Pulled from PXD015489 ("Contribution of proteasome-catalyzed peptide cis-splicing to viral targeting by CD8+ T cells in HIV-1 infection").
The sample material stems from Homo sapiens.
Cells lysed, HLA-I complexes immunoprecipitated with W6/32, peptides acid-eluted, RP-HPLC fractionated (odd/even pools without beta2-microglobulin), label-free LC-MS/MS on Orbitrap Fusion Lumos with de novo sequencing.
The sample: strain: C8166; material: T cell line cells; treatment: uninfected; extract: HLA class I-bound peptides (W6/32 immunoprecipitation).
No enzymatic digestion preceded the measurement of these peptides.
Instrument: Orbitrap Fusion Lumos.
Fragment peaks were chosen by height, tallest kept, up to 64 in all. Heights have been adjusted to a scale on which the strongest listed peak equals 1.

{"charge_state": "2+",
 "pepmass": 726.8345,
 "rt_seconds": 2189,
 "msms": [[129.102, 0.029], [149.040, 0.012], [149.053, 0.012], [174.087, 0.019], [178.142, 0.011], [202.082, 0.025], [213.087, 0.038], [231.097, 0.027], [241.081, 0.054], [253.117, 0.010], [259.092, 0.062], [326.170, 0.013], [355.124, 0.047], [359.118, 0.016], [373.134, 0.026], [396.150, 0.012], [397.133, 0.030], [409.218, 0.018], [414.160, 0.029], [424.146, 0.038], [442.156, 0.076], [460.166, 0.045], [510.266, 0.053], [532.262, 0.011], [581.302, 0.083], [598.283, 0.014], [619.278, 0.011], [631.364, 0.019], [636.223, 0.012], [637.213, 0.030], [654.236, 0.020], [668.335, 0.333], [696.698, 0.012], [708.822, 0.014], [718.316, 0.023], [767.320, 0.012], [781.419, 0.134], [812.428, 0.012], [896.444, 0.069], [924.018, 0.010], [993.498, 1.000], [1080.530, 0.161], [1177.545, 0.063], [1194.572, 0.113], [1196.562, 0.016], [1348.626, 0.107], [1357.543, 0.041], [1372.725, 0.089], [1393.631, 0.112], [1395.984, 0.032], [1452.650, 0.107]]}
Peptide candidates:
1. EENSPDISATRAY, near certain
Modifications: none
Calculated monoisotopic mass: 1451.6529 Da
Mass error: +1.1 ppm
Bonds covered: 10 of 12
Source protein: Ubiquitin carboxyl-terminal hydrolase 37 (USP37, Q86T82)
Ion assignments:
993.50,y9
668.34,y6
1080.53,y10
781.42,y7
1194.57,y11
1452.65,precursor
581.30,y5
442.16,b4-H2O
896.44,y8
1177.55,y11-NH3
259.09,b2
241.08,b2-H2O
510.27,y4
355.12,b3-H2O
460.17,b4
213.09,int(PD)
414.16,int(NSPD)
231.10,a2
373.13,b3
202.08,int(NS)
718.32,precursor-NH3^2
654.24,b6-H2O
174.09,int(NS-CO)
409.22,y3
326.17,int(PDI)
767.32,b7-H2O
253.12,y2